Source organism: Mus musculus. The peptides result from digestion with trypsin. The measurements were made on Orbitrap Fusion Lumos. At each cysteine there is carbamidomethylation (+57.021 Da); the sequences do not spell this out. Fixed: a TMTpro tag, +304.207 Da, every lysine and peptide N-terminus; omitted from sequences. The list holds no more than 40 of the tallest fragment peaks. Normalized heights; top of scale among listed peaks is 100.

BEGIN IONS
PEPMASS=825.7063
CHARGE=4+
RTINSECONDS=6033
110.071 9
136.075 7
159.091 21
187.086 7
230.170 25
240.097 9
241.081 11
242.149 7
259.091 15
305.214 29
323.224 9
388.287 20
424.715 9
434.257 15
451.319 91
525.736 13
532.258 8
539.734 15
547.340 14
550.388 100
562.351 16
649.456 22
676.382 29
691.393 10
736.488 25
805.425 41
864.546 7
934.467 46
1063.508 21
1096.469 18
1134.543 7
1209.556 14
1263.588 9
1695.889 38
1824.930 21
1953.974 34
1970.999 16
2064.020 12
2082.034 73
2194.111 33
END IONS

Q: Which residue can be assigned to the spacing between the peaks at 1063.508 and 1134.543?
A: Here the gap is 71.035, a match for alanine (A) with its residue mass of 71.037.

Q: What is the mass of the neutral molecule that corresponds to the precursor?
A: Mass (neutral) 3298.796 Da, computed as (m/z − 1.00728) × 4.

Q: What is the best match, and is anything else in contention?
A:
  ELEEEEAEKEEQLLQQSVVK | secure

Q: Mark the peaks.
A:
550.388: y2
451.319: y1
2082.034: b12
934.467: b5
805.425: b4
1695.889: b9
1953.974: b11
305.214: tag ion
676.382: b3
736.488: y4
649.456: y3
1063.508: b6
1824.930: b10
562.351: internal EK
434.257: b1
259.091: internal EE
547.340: b2
2064.020: b12-H2O
241.081: internal EE-H2O
691.393: internal EKE
1263.588: b8
242.149: internal QL
1134.543: b7
864.546: y5

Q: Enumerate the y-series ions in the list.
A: y1, y2, y3, y4 and y5.

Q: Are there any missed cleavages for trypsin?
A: Count: 1. Location: after K9.